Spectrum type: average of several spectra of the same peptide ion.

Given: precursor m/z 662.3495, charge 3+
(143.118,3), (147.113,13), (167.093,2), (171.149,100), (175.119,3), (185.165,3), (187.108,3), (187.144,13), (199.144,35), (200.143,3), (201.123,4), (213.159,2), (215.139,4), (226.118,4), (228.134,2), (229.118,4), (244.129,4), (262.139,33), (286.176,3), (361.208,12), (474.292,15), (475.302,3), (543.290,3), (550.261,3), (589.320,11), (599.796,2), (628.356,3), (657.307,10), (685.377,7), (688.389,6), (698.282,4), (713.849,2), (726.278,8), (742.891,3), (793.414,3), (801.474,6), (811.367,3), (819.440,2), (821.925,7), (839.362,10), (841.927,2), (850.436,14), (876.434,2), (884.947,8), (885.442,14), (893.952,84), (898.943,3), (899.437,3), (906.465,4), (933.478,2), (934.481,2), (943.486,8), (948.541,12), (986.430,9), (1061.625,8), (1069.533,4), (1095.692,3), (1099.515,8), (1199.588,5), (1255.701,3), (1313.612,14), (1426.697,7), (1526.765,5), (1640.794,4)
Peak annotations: {"147.113": "y1+", "262.139": "y2+", "361.208": "y3+", "474.292": "y4+", "589.320": "y5+", "688.389": "y6+", "801.474": "y7+", "948.541": "y8+", "1061.625": "y9+", "1255.701": "y10+", "628.356": "y10++", "685.377": "y11++", "742.891": "y12++", "793.414": "y13++", "821.925": "y14++", "850.436": "y15++", "893.952": "y16++", "943.486": "y17++", "199.144": "b2+", "286.176": "b3+", "244.129": "y2-H2O+", "841.927": "y15-NH3++", "884.947": "y16-H2O++", "885.442": "y16-NH3++", "934.481": "y17-H2O++", "171.149": "a2+", "185.165": "int LV-CO", "187.108": "int VS", "201.123": "int DL-CO", "213.159": "int LV", "229.118": "int DL", "475.302": "y4+ M+1"}
Proposed peptide: VVSGGTDNH(cam)LFLVDLVDK 0.99
Mods: carbamidomethylation on H9
Calculated monoisotopic mass: 1984.0266 Da
Bonds covered: 17 of 17
Species: Escherichia coli

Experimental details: Source organism: Escherichia coli. Frag. method: HCD.